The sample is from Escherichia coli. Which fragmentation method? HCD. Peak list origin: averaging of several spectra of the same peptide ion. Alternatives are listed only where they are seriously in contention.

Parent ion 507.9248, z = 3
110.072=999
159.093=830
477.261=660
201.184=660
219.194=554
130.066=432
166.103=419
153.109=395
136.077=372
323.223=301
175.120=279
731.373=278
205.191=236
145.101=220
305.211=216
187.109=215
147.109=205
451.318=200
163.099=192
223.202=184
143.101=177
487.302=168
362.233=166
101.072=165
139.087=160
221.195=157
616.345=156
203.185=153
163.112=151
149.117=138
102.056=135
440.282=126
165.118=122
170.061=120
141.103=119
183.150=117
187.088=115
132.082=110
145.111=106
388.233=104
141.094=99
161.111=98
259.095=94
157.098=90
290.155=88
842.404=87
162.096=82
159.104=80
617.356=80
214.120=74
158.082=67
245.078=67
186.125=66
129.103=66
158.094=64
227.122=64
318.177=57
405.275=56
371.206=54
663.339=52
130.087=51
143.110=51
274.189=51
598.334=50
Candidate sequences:
#1 [iTRAQ8plex]-GDWQN[Deamidated]EVNVR [99%]
Mods: an iTRAQ 8-plex tag on the N-terminus and deamidation on N5
Calculated mass: 1520.7526 Da
Backbone bonds with an ion: 9 of 9
Protein: Formate acetyltransferase 1 (pflB, P09373)
Position in protein: 18-27
Species: Escherichia coli
Identified fragments: 101.072 imm Q, 102.056 imm E, 158.094 y1-NH3+, 159.093 imm W, 175.120 y1+, 274.189 y2+, 305.211 intact tag, 362.233 b1+, 371.206 y3-NH3+, 388.233 y3+, 477.261 b2+, 487.302 y4+, 598.334 y5-H2O+, 616.345 y5+, 617.356 y5+ 13C, 663.339 b3+, 731.373 y6+, 842.404 y7-NH3+